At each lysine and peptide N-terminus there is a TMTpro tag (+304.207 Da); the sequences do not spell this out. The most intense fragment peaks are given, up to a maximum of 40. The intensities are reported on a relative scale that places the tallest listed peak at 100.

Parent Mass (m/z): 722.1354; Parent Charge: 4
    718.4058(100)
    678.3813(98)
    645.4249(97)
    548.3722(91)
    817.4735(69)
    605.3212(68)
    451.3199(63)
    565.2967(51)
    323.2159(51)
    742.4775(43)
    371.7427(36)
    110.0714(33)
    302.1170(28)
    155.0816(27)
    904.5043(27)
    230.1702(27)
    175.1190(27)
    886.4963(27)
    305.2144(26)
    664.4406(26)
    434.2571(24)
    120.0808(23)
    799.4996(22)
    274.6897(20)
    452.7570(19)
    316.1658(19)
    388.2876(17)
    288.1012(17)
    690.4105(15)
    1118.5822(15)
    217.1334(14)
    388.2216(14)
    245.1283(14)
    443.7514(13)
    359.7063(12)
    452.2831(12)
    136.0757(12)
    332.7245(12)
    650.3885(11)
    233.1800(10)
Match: EMIPFAVVGSDHEYQVN(deam)GKR
Confidence: long shot
Runners-up: EMIPFAVVGSDHEYQVNGKR via the M+1 peak (long shot)
Observed mass: 2884.512 Da
Peak identities for the leading candidate:
mz,ion
678.38,b3
565.30,b2
110.07,immonium H
175.12,y1
305.21,tag ion
664.44,y3
434.26,b1
120.08,immonium F
316.17,int(PFA)
136.08,immonium Y
332.72,y3++
650.39,a3

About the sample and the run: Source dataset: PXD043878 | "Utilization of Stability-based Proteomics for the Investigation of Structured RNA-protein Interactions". The sample was obtained from Homo sapiens. Protease used: trypsin. Instrument used: Orbitrap Exploris 480. Fragmentation used: HCD.